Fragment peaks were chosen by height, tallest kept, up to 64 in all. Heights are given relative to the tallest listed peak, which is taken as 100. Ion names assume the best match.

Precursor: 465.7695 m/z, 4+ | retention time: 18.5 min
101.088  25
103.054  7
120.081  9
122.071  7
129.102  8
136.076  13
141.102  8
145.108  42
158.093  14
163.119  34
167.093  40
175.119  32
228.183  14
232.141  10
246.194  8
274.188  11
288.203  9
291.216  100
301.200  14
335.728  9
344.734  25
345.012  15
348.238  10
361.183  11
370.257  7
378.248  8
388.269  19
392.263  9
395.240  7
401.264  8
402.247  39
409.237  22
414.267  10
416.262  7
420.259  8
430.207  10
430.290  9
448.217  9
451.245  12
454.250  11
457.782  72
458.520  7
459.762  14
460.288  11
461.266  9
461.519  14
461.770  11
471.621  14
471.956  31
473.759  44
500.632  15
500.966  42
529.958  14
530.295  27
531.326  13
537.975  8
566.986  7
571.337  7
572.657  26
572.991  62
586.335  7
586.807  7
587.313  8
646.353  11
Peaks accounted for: y1 at 291.216 | y4(2+) at 344.734 | y6(2+) at 457.782 | y9(3+) at 471.621 | y10(3+) at 500.632 | b1 at 232.141 | b2 at 361.183 | b3 at 448.217 | b5(2+) at 409.237 | b6(2+) at 473.759 | b8(2+) at 586.807 | y1-17 at 274.188 | y2-17 at 430.290 | b3-18 at 430.207 | prec-18(4+) at 461.266 | int(ESPK[+144.1021]) at 586.335 | tag ion at 145.108 | prec-18(4+) iso1 at 461.519 | prec-18(4+) iso2 at 461.770 | b8(2+) iso1 at 587.313
Candidate sequences:
1. [+144.1021]-SESPK[+144.1021]EPEQLRK[+144.1021] (confident)
Theoretical neutral mass: 1859.0478 Da; Precursor error: +0.6 ppm; Matched intensity: 39%; Backbone bonds with an ion: 7 of 11; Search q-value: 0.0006

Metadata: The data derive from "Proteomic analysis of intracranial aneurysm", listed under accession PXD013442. Sample origin: Homo sapiens. Experimental condition: material: brain vessel tissue; groups in itraq mix: control and three intracranial aneurysm subgroups (pooled). The proteins had been digested by trypsin. For these measurements the instrument was LTQ Orbitrap and fragmentation was done by HCD.